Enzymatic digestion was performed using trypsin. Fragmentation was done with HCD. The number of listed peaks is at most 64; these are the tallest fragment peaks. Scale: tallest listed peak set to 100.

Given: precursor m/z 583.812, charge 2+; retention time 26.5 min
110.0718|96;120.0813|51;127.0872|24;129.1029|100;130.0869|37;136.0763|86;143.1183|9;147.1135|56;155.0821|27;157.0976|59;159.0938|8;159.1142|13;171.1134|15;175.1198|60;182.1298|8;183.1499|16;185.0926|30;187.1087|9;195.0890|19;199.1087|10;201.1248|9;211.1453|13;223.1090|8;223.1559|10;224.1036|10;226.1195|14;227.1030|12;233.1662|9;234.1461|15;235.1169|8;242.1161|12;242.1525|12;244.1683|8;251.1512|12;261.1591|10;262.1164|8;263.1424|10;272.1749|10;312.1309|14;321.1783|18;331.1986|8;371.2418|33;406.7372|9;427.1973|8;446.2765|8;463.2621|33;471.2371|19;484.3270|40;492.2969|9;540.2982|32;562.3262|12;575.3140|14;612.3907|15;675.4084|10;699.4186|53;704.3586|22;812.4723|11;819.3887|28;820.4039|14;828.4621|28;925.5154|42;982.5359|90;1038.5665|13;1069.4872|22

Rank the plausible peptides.
SPGPESQLPVR
Probability correct: 0.99

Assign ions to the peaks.
175.1198 = y1, 371.2418 = y3, 484.3270 = y4, 612.3907 = y5, 699.4186 = y6, 828.4621 = y7, 925.5154 = y8, 463.2621 = y8²⁺, 982.5359 = y9, 540.2982 = y10²⁺, 185.0926 = b2, 242.1161 = b3, 224.1036 = b3-H2O, 157.0976 = a2

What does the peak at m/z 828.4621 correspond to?
The peak at m/z 828.4621 belongs to y7, i.e. the last 7 residues (ESQLPVR), charge 1+.